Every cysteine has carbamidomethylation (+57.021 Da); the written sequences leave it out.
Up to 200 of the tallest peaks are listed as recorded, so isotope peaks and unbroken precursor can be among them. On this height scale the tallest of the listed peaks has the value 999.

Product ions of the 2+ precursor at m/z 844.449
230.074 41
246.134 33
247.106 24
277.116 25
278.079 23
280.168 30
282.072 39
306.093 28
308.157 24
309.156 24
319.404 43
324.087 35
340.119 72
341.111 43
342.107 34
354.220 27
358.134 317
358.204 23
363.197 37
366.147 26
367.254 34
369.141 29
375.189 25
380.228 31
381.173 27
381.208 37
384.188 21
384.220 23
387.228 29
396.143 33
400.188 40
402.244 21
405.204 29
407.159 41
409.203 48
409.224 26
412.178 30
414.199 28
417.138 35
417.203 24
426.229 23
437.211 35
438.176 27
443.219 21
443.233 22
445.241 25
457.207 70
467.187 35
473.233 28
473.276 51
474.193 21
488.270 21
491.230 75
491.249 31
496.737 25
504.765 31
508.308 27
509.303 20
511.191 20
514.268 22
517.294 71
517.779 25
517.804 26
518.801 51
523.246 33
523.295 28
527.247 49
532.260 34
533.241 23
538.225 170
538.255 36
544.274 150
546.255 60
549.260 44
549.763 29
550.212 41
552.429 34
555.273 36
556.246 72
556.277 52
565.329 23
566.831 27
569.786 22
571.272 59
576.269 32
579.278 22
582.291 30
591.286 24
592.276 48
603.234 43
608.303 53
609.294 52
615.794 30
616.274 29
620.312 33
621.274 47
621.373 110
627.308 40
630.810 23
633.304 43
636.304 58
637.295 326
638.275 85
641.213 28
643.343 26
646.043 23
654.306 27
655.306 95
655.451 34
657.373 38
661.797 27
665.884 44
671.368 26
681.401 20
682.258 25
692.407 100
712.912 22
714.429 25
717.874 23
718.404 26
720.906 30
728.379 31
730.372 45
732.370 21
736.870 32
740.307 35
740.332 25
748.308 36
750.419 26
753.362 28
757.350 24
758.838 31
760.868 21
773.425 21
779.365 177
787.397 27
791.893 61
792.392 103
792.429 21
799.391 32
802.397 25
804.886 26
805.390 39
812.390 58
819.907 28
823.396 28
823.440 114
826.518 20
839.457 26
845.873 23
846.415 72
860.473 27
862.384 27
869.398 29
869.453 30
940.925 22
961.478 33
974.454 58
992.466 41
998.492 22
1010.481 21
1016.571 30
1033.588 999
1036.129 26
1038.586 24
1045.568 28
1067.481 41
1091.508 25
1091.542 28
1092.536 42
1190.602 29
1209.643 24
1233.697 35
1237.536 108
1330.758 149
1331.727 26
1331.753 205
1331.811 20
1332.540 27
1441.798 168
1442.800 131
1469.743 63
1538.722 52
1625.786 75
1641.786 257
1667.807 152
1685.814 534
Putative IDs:
1) NDQPTVPIMAGYLIR	high, 99%
Modified residues: none; Molecular formula: C75H122N20O22S; Calculated mass: 1686.8763 Da; Explained intensity: 36%; Cleavages seen: 8 of 14; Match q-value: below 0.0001; Protein: Cytoskeletal signaling protein slm1 (slm1, O94447); Protein positions: 295-309; Taxon: Schizosaccharomyces pombe; Observed mass: 1686.883 Da
Marked peaks:
* 621.373 = y5
* 692.407 = y6
* 823.440 = y7
* 1033.588 = y9
* 517.294 = y9^2+
* 566.831 = y10^2+
* 1233.697 = y11
* 1330.758 = y12
* 665.884 = y12^2+
* 230.074 = b2
* 358.134 = b3
* 556.246 = b5
* 655.306 = b6
* 1016.571 = y9-NH3
* 657.373 = y12-NH3^2+
* 1441.798 = y13-NH3
* 720.906 = y13-H2O^2+
* 340.119 = b3-H2O
* 341.111 = b3-NH3
* 538.225 = b5-H2O
* 637.295 = b6-H2O
* 638.275 = b6-NH3
* 627.308 = a6
* 633.304 = internal PIMAGY
* 1331.753 = y12 iso1
* 1442.800 = y13-NH3 iso1

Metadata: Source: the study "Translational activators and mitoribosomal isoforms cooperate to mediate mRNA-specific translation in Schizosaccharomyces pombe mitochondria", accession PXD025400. Species of origin: Schizosaccharomyces pombe 927. Sample details: material: mitochondria; extract: anti-cMyc immunoprecipitate. The sample was digested using trypsin. Mass spectrometer: timsTOF Pro.